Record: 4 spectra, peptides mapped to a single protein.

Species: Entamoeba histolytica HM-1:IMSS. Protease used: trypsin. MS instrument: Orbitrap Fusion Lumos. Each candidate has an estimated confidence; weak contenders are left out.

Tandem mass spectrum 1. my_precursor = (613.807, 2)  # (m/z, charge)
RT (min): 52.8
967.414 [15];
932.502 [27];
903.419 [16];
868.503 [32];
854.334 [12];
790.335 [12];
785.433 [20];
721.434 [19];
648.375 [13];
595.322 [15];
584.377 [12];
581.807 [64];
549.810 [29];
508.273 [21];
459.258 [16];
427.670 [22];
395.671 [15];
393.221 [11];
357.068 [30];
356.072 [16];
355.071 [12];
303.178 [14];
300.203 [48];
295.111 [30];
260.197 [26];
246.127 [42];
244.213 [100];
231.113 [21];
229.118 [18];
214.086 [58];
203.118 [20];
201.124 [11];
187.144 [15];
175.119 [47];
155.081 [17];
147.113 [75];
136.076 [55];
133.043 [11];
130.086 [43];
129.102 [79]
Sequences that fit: {"FM(+15.99)FHQM(+15.99)LLK": "99%"}
Explained peaks: 129.102: y1-H2O, 130.086: y1-NH3, 147.113: y1, 231.113: b2-CH4SO, 260.197: y2, 295.111: b2, 393.221: y6^2, 427.670: b6^2, 581.807: precursor-CH4SO^2, 584.377: y5-CH4SO, 648.375: y5, 721.434: y6-CH4SO, 785.433: y6, 790.335: b6-CH4SO, 854.334: b6, 868.503: y7-CH4SO, 903.419: b7-CH4SO, 932.502: y7, 967.414: b7

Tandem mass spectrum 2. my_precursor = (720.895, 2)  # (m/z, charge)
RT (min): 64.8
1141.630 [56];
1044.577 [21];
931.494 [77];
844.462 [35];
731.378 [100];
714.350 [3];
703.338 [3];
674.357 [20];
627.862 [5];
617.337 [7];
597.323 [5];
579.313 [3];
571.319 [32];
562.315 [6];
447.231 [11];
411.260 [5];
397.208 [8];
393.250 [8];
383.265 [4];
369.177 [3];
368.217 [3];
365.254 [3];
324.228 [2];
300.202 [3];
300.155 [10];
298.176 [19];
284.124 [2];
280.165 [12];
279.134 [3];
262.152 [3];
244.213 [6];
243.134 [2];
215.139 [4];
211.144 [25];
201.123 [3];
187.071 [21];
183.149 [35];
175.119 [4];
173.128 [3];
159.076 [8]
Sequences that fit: {"GELPLSIGGGIGQSR": "99%"}
Explained peaks: 159.076: a2, 173.128: int. LS-CO, 175.119: y1, 183.149: int. LP-CO, 187.071: b2, 201.123: int. LS, 211.144: int. LP, 215.139: int. EL-CO, 243.134: int. EL, 262.152: y2, 280.165: int. PLS-H2O, 298.176: int. PLS, 300.155: b3, 324.228: int. LPL, 397.208: b4, 411.260: int. LPLS, 447.231: y4, 562.315: y12-H2O^2, 571.319: y12^2, 579.313: b6-H2O, 597.323: b6, 617.337: y6, 627.862: y13^2, 674.357: y7, 714.350: y8-NH3, 731.378: y8, 844.462: y9, 931.494: y10, 1044.577: y11, 1141.630: y12

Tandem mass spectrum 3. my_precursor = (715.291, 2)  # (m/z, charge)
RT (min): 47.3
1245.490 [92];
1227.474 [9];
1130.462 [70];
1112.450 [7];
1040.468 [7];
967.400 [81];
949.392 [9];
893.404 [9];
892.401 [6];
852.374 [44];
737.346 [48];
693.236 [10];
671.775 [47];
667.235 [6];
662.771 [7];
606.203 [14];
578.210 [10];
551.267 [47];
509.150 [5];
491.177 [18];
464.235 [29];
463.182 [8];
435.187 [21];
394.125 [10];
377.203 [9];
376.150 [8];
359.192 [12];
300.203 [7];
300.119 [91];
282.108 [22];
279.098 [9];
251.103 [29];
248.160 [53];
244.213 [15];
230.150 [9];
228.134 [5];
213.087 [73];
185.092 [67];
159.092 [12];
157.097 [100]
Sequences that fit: {"SPDYDDWSSETK": "99%"}
Explained peaks: 157.097: a2, 159.092: W immonium, 185.092: b2, 213.087: int. PD, 230.150: y2-H2O, 248.160: y2, 251.103: int. DY-CO, 279.098: int. DY, 282.108: b3-H2O, 300.119: b3, 359.192: y3-H2O, 376.150: int. PDY, 377.203: y3, 394.125: int. DYD, 435.187: a4, 463.182: b4, 464.235: y4, 491.177: int. PDYD, 509.150: int. DYDD, 551.267: y5, 578.210: b5, 606.203: int. PDYDD, 662.771: y11-H2O^2, 671.775: y11^2, 693.236: b6, 737.346: y6, 852.374: y7, 949.392: y8-H2O, 967.400: y8, 1112.450: y9-H2O, 1130.462: y9, 1227.474: y10-H2O, 1245.490: y10

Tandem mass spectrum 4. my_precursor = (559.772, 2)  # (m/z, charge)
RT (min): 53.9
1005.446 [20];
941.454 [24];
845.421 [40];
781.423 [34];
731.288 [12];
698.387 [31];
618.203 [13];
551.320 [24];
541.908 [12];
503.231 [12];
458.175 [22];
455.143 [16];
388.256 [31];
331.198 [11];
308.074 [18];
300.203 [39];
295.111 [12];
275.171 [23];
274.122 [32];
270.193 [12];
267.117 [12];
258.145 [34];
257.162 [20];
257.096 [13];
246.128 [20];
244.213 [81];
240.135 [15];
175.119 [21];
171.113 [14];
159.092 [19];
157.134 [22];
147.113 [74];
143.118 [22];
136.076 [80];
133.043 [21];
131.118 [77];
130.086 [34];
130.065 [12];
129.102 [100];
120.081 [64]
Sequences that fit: {"LC(+57.02)M(+15.99)FYLQK": "99%"}
Explained peaks: 120.081: F immonium, 129.102: y1-H2O, 130.086: y1-NH3, 133.043: C(cam) immonium, 136.076: Y immonium, 147.113: y1, 246.128: a2, 257.162: y2-H2O, 258.145: y2-NH3, 267.117: int. M(+15.99)F-CO, 274.122: b2, 275.171: y2, 295.111: int. M(+15.99)F, 308.074: int. C(+57.02)M(+15.99), 388.256: y3, 455.143: int. C(+57.02)M(+15.99)F, 458.175: int. M(+15.99)FY, 503.231: y7^2, 551.320: y4, 618.203: int. C(+57.02)M(+15.99)FY, 698.387: y5, 731.288: b5, 781.423: y6-CH4SO, 845.421: y6, 941.454: y7-CH4SO, 1005.446: y7

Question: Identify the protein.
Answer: Aspartate--ammonia ligase, putative (EHI_148470, C4LT17).

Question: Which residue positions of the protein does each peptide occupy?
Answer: SPDYDDWSSETK (226-237), FMFHQMLLK (287-295), GELPLSIGGGIGQSR (296-310), LCMFYLQK (311-318).

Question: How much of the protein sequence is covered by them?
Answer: They cover 13% of the protein, 44 of its 345 residues.